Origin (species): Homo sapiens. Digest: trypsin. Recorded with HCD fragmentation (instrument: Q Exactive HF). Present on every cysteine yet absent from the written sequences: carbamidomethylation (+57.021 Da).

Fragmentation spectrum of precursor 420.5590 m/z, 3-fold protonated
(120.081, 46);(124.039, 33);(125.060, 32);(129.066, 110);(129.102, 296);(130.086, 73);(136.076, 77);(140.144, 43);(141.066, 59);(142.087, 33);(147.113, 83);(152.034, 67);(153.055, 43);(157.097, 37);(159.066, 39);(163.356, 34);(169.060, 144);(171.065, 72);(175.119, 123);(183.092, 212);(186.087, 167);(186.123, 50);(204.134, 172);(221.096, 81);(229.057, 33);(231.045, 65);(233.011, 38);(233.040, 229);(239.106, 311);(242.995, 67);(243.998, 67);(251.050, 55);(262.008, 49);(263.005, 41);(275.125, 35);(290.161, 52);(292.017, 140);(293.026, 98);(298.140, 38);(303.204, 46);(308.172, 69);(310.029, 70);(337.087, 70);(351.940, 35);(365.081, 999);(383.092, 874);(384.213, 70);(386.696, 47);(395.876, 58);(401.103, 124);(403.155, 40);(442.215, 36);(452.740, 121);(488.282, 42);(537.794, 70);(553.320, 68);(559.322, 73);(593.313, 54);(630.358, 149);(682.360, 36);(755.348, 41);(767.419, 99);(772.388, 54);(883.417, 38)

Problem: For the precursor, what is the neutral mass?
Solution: The calculation (m/z − 1.00728) × 3 returns 1258.655 Da.

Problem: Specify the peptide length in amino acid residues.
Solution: Peptide length = 13 residues.

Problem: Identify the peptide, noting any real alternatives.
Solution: GQGIHHAAGQVGK (high)

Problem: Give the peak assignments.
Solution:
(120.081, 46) ?;(124.039, 33) ?;(125.060, 32) ?;(129.066, 110) ?;(129.102, 296) y1-H2O;(130.086, 73) y1-NH3;(136.076, 77) ?;(140.144, 43) ?;(141.066, 59) ?;(142.087, 33) ?;(147.113, 83) y1;(152.034, 67) ?;(153.055, 43) ?;(157.097, 37) ?;(159.066, 39) ?;(163.356, 34) ?;(169.060, 144) b2-NH3;(171.065, 72) ?;(175.119, 123) ?;(183.092, 212) ?;(186.087, 167) b2;(186.123, 50) y2-H2O;(204.134, 172) y2;(221.096, 81) ?;(229.057, 33) ?;(231.045, 65) ?;(233.011, 38) ?;(233.040, 229) ?;(239.106, 311) ?;(242.995, 67) ?;(243.998, 67) ?;(251.050, 55) ?;(262.008, 49) ?;(263.005, 41) ?;(275.125, 35) ?;(290.161, 52) ?;(292.017, 140) ?;(293.026, 98) ?;(298.140, 38) ?;(303.204, 46) y3;(308.172, 69) int(GIH);(310.029, 70) ?;(337.087, 70) ?;(351.940, 35) ?;(365.081, 999) ?;(383.092, 874) ?;(384.213, 70) y8 2+;(386.696, 47) b8 2+;(395.876, 58) ?;(401.103, 124) ?;(403.155, 40) ?;(442.215, 36) ?;(452.740, 121) y9 2+;(488.282, 42) y5;(537.794, 70) y11 2+;(553.320, 68) ?;(559.322, 73) y6;(593.313, 54) y12-NH3 2+;(630.358, 149) y7;(682.360, 36) ?;(755.348, 41) b8-NH3;(767.419, 99) y8;(772.388, 54) b8;(883.417, 38) ?

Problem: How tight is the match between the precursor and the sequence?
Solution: Taking 420.5583 as the calculated m/z, the error equals +1.7 ppm.

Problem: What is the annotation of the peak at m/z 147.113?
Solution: m/z 147.113 is y1: the last residue (K), charge 1+.

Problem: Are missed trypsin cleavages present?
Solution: No site was missed.